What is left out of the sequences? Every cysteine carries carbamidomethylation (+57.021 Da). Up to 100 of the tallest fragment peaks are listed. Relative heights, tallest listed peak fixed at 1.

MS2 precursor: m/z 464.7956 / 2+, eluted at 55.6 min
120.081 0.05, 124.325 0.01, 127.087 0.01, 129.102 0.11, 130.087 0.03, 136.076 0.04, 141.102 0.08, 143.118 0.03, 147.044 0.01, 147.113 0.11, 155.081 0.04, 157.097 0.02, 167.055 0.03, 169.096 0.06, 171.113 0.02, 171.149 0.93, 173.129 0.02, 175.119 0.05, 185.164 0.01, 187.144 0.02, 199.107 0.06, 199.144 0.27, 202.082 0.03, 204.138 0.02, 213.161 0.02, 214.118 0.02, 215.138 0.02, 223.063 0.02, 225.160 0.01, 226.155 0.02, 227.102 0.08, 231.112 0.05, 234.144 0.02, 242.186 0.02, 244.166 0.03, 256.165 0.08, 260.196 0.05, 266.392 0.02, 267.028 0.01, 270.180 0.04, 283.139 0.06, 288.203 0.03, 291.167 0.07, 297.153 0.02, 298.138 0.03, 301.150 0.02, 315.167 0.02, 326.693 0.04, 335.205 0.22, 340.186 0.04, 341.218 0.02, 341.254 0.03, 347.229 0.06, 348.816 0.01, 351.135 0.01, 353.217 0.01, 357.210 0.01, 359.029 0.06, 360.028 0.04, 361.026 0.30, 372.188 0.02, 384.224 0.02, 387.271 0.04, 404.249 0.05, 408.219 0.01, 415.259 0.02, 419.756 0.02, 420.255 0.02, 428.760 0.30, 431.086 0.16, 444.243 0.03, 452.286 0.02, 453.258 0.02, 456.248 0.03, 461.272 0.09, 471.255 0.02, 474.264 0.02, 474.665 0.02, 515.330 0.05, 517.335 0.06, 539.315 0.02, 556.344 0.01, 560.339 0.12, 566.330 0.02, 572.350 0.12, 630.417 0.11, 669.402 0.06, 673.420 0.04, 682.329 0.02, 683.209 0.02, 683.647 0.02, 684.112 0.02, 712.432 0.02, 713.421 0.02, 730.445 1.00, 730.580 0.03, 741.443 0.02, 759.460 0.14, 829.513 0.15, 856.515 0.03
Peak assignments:
y1-H2O	129.102
y1-NH3	130.087
int. GL-CO	143.118
y1	147.113
int. VG	157.097
int. GL	171.113
a2	171.149
int. LV-CO	185.164
b2	199.144
int. NS	202.082
int. LV	213.161
int. VN	214.118
y2-H2O	242.186
b3	256.165
y2	260.196
int. VGL	270.180
int. VNS-H2O	283.139
int. NSL-H2O	297.153
int. VNS	301.150
int. NSL	315.167
y3	347.229
y7-NH3^2+	357.210
int. GLVN	384.224
y8^2+	415.259
y4-NH3	444.243
y4	461.272
y5	560.339
y6	673.420
y7-H2O	712.432
y7-NH3	713.421
y7	730.445
y8	829.513
Peptide: VVGLVNSLK (0.99)
Molecular formula: C42H77N11O12
Monoisotopic mass: 927.5753 Da
Error: +1.4 ppm
Backbone bonds with an ion: 8 of 8
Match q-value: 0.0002
Neutral mass: 927.577 Da
Residues whose order the peaks leave open: none

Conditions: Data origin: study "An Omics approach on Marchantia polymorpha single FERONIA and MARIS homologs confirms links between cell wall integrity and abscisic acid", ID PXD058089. The biological material was derived from Marchantia polymorpha. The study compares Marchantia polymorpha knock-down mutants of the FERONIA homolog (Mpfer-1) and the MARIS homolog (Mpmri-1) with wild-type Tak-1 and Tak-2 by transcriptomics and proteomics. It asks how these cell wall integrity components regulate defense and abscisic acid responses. Experimental condition: run type: fraction series; material: thallus with rhizoids; pooled conditions: Tak-1, Tak-2, Mpfer-1, Mpmri-1; extract: strong cation exchange fractionation; fraction: SCX fraction 5. enzyme=trypsin. Setup: Q Exactive Plus, HCD.